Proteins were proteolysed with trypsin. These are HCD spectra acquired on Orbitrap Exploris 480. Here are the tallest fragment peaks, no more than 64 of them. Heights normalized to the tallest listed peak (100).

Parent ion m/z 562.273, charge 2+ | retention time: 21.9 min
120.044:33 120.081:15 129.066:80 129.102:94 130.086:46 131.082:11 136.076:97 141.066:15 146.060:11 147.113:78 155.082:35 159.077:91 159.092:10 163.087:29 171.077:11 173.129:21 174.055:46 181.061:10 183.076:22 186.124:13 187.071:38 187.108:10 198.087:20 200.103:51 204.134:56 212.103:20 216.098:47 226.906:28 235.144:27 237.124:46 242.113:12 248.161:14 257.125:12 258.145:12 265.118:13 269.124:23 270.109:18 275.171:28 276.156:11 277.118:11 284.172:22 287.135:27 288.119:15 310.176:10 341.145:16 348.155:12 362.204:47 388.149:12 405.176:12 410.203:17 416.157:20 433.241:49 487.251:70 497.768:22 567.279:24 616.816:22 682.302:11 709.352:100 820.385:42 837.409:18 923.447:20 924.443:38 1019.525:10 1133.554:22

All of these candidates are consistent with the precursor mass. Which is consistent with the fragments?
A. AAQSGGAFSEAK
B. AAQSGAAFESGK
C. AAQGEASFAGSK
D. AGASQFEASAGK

AGASQFEASAGK, listed as D. The counts of b and y ions that match are 2 for A, 4 for B, 2 for C and 11 for D.

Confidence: almost certain
Annotation: Imm-F (120.081), b2+ (129.066), y1-H2O+ (129.102), y1-NH3+ (130.086), y1+ (147.113), y2-H2O+ (186.124), y2-NH3+ (187.108), internal GAS-H2O (198.087), b3+ (200.103), y2+ (204.134), internal GAS (216.098), y3-NH3+ (258.145), b4-H2O+ (269.124), internal EAS-H2O (270.109), y3+ (275.171), b4+ (287.135), internal EAS (288.119), internal FEA (348.155), y4+ (362.204), internal QFE (405.176), y8-H2O++ (410.203), y5+ (433.241), y7+ (709.352), y8-NH3+ (820.385), y8+ (837.409), y9+ (924.443)